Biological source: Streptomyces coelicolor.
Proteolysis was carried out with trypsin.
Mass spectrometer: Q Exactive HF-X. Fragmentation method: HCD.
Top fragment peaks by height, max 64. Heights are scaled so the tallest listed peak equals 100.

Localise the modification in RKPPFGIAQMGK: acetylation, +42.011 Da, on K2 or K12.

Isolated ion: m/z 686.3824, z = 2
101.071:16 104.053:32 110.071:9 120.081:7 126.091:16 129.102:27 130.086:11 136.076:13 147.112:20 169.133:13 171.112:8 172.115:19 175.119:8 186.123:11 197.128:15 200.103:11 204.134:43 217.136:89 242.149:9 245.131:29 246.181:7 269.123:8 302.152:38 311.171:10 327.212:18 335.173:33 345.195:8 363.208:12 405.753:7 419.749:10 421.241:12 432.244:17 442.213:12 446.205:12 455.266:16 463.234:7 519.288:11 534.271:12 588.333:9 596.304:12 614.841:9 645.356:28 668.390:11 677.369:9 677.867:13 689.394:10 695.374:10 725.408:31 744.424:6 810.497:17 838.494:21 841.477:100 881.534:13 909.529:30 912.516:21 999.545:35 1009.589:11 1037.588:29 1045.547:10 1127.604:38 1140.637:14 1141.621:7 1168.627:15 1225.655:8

The site that agrees with y2 at 204.134, y3 at 335.173 and b6 at 725.408 is K2 and not K12. Modification site K2, peptide RK[Acetyl]PPFGIAQMGK.

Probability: 99%
Assignments: 101.071 (immonium Q), 104.053 (immonium M), 120.081 (immonium F), 126.091 (immonium K(ac)-NH3), 129.102 (y1-H2O), 130.086 (y1-NH3), 147.112 (y1), 186.123 (y2-H2O), 204.134 (y2), 242.149 (int. GIA), 327.212 (b2), 335.173 (y3), 363.208 (b6²⁺), 419.749 (b7²⁺), 446.205 (y4-NH3), 455.266 (b8²⁺), 463.234 (y4), 534.271 (y5), 668.390 (b5), 677.369 (precursor-H2O²⁺), 677.867 (precursor-NH3²⁺), 725.408 (b6), 810.497 (a7), 838.494 (b7), 881.534 (a8), 909.529 (b8), 1009.589 (a9), 1037.588 (b9), 1045.547 (y10), 1140.637 (a10), 1168.627 (b10), 1225.655 (b11)